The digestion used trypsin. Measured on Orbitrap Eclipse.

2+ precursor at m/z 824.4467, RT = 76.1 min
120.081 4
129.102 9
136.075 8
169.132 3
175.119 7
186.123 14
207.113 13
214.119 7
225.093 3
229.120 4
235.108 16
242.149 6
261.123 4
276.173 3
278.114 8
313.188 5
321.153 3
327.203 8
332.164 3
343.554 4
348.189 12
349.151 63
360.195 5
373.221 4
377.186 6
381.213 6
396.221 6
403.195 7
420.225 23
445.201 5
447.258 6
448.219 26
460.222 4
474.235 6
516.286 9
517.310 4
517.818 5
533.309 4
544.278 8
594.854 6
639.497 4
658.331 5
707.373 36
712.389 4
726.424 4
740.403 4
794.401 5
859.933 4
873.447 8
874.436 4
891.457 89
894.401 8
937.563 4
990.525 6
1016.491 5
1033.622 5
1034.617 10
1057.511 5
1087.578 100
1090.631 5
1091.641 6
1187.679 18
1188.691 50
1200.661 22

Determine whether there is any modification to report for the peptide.
Nope.

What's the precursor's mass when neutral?
From (m/z − 1.00728) × 2 we get 1646.879 Da.

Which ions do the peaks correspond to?
1087.58: y10
891.46: y8
349.15: b3
707.37: y6
448.22: b4
420.23: a4
1200.66: y11
235.11: b2
186.12: int(NV-CO)
207.11: a2
348.19: y3
129.10: y1-H2O
278.11: int(YN)
544.28: b5-NH3
327.20: int(NVL)
136.08: immonium Y
873.45: y8-H2O
214.12: int(NV)
990.53: y9
474.24: int(PYVN)
447.26: y4
381.21: int(PVPS)
794.40: y7
261.12: int(PY)
874.44: y8-NH3
740.40: b7-NH3
321.15: a3

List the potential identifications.
AYNVLPVPSPYVNSK
Confidence: 90%
Runners-up: none

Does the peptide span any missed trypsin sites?
None.

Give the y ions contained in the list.
y3, y4, y6, y7, y8, y9, y10 and y11.